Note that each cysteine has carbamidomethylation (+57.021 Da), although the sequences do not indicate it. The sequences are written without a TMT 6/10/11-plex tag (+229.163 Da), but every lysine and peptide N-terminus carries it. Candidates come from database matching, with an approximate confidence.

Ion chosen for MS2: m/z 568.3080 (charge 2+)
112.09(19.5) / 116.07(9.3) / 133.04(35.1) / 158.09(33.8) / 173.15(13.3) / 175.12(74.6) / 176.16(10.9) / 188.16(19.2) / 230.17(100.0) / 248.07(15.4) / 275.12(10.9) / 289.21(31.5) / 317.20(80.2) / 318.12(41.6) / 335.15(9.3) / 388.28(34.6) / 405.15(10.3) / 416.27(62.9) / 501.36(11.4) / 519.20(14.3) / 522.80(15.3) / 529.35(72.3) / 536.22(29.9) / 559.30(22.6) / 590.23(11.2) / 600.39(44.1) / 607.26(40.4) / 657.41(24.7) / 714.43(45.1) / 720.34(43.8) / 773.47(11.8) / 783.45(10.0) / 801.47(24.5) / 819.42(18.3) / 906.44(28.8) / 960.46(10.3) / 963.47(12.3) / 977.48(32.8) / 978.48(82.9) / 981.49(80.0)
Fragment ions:
175.12  y1
335.15  y2
536.22  y5
607.26  y6
720.34  y7
819.42  y8
317.20  b1
416.27  b2
529.35  b3
600.39  b4
657.41  b5
714.43  b6
801.47  b7
158.09  y1-NH3
318.12  y2-NH3
405.15  y3-NH3
519.20  y5-NH3
590.23  y6-NH3
783.45  b7-H2O
289.21  a1
388.28  a2
501.36  a3
773.47  a7
559.30  prec-H2O^2
248.07  SC internal
112.09  imm. R-NH3
133.04  imm. C(cam)
230.17  intact tag
Match: SVLAGGSCR
How sure: firm
Modifications: only the fixed ones
Molecular formula: C43[13C]4H83N14[15N]O15S
Calculated monoisotopic mass: 1134.6018 Da
Error: -0.3 ppm
Explained intensity: 75%
Cleavages seen: 8 of 8
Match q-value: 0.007
Termini: one end was not made by the enzyme
Order not shown by the fragments: none

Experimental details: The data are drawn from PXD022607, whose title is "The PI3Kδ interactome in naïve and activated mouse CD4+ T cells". The sample analysed here came from Mus musculus. Affinity purification of biotin-tagged PI3K p110δ from primary mouse CD4+ T cells, compared with control purifications from BirA-only mice, identifies the p110δ interactome. Purifications from unstimulated and TCR-stimulated cells were compared, and the interactome of naïve CD4+ T cells was compared with that of IL-2-expanded T cell blasts. Three independent experiments were TMT10plex-labelled and pooled. Recorded for this sample: material: CD4+ T cell blasts; extract: streptavidin affinity purification; mixed: p110δ-AviTag vs control pull-down, unstimulated vs TCR-stimulated. Proteins were cut into peptides with trypsin. Peptides were fragmented with HCD and the spectra were recorded on Q Exactive Plus.